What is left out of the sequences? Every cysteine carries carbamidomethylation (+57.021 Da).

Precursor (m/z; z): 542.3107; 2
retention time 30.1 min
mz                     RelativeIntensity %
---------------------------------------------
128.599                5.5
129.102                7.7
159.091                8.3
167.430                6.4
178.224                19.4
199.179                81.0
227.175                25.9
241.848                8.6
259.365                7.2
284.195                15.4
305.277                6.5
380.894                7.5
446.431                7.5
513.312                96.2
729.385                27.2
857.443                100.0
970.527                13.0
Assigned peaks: a2 = 199.179, b2 = 227.175, b3 = 284.195, y4 = 513.312, y6 = 729.385, y8 = 857.443, y9 = 970.527
Possible sequences:
#1 ILGATDPQLR | 99%
Explained intensity: 81%
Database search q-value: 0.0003
Protein: N5-carboxyaminoimidazole ribonucleotide mutase (purE, I7G6I4)
Neutral mass: 1082.607 Da

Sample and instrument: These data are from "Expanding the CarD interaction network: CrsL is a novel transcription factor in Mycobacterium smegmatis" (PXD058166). The sample material stems from Mycolicibacterium smegmatis. Conditions of this sample: material: cells; genotype: ApeB-FLAG; treatment: anhydrotetracycline induction; dose: 10 ng/mL anhydrotetracycline; time: exponential phase (6 h); medium: Middlebrook 7H9 with 0.2% glycerol and 0.05% Tween 80; extract: anti-FLAG immunoprecipitation eluate. The enzyme used for digestion was trypsin. Mass spectrometer: Orbitrap Fusion Lumos. Fragmentation method: HCD.